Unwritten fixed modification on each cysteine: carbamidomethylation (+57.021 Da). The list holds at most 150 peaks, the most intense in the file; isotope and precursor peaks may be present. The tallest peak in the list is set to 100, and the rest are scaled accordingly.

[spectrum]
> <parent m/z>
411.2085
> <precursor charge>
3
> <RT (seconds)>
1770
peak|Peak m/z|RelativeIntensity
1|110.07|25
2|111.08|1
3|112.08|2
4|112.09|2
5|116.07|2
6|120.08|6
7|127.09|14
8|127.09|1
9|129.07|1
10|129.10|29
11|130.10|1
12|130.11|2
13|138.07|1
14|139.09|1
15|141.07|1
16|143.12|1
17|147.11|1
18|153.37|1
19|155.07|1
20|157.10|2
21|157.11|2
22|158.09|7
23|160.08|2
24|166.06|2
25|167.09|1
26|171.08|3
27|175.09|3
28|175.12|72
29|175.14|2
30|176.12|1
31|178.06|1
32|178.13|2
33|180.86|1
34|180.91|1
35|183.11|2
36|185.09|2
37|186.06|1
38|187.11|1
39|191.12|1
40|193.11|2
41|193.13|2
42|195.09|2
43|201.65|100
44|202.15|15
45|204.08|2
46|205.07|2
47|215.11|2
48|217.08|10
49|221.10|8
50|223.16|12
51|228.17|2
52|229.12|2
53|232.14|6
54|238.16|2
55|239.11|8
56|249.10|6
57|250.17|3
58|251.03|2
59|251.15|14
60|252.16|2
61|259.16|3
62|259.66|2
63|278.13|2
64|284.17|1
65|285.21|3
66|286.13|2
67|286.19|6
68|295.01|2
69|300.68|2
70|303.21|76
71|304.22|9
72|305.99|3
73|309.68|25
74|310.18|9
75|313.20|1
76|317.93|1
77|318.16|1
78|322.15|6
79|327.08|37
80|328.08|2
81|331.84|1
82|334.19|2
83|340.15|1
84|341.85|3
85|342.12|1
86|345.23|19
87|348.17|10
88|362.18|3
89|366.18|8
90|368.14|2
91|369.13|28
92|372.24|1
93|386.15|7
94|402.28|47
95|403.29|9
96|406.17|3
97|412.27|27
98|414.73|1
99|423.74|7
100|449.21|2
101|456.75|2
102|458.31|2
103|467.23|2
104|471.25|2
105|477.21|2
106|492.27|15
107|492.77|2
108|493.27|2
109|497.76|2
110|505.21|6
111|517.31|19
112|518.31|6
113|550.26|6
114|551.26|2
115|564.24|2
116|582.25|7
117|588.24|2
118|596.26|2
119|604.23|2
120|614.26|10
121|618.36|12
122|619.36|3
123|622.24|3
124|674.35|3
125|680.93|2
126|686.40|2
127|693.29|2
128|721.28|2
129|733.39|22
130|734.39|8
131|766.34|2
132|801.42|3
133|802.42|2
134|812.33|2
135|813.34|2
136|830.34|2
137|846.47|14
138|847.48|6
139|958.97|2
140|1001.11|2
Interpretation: M(+15.99)THLDTDVKR
Conf.: 99%
Formula: C50H86N16O18S
Cleavages seen: 8 of 9
Order not shown by the fragments: M1-T2
Peak labels: y1 at 175.12, y2 at 303.21, y3 at 402.28, y3²⁺ at 201.65, y4 at 517.31, y4²⁺ at 259.16, y5 at 618.36, y5²⁺ at 309.68, y6 at 733.39, y7 at 846.47, y7²⁺ at 423.74, y8²⁺ at 492.27, b3 at 386.15, b5 at 614.26, b7 at 830.34, y1-H2O at 157.11, y1-NH3 at 158.09, y2-H2O at 285.21, y2-NH3 at 286.19, y3-NH3²⁺ at 193.13, y5-H2O²⁺ at 300.68, y7-H2O²⁺ at 414.73, b2-CH4SO at 185.09, b3-CH4SO at 322.15, b3-H2O at 368.14, b5-CH4SO at 550.26, b5-H2O at 596.26, b7-CH4SO at 766.34, b7-H2O at 812.33, int. DT at 217.08, int. TH-H2O at 221.10, int. HL-CO at 223.16, int. VK at 228.17, int. LD at 229.12, int. TH at 239.11, int. HL at 251.15, int. HLD at 366.18, int. THLD at 467.23, immonium H at 110.07, immonium R-NH3 at 112.09, immonium H iso1 at 111.08, y1 iso1 at 176.12, y3²⁺ iso1 at 202.15, int. HL iso1 at 252.16, y2 iso1 at 304.22, y5²⁺ iso1 at 310.18, y3 iso1 at 403.29, y8²⁺ iso1 at 492.77, y4 iso1 at 518.31, b5-CH4SO iso1 at 551.26, y5 iso1 at 619.36, y6 iso1 at 734.39, b7-H2O iso1 at 813.34, y7 iso1 at 847.48

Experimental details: The material is from Homo sapiens. Method used for fragmentation: HCD.